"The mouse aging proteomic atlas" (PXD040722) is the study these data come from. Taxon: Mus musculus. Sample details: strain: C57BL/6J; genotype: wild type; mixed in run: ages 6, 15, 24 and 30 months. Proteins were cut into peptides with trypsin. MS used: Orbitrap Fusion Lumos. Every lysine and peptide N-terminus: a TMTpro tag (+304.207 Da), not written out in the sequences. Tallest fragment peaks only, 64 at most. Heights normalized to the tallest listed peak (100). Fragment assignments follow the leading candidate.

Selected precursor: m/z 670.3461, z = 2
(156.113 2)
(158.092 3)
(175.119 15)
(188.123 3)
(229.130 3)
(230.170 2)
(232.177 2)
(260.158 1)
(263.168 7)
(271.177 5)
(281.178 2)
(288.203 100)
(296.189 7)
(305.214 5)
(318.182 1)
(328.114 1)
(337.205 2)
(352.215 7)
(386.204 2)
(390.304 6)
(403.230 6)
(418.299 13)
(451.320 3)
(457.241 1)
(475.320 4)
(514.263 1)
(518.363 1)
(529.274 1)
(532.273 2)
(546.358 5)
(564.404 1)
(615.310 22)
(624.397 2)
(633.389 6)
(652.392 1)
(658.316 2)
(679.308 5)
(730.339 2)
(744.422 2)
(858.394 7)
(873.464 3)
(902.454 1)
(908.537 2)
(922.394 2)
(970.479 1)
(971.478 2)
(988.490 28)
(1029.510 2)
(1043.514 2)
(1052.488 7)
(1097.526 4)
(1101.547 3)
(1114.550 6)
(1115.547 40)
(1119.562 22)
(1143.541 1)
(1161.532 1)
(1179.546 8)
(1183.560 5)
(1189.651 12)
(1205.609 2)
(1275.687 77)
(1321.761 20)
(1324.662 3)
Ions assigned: y1+ at 175.119; y2+ at 288.203; y3+ at 403.230; y4+ at 532.273; y5+ at 679.308; y8+ at 922.394; b1+ at 418.299; b2+ at 475.320; b3+ at 546.358; b7+ at 1052.488; y1-NH3+ at 158.092; y2-NH3+ at 271.177; y3-NH3+ at 386.204; y4-H2O+ at 514.263; y5-CH4SO+ at 615.310; y6-CH4SO+ at 730.339; y8-CH4SO+ at 858.394; b5-CH4SO+ at 744.422; b6-CH4SO+ at 873.464; b7-CH4SO+ at 988.490; a1+ at 390.304; a3+ at 518.363; cleaved tag at 305.214
Ranking:
* LGADM[+15.9949]EDLR | 0.99
Modifications: oxidation on M5; Monoisotopic mass: 1338.6774 Da; Precursor error: +0.2 ppm; Intensity explained: 47%; Backbone bonds with an ion: 8 of 8; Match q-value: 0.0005; Protein: Apolipoprotein E (Apoe, P08226); Position in protein: 114-122; Taxon: Mus musculus; Neutral mass: 1338.678 Da; Order taken from the database: none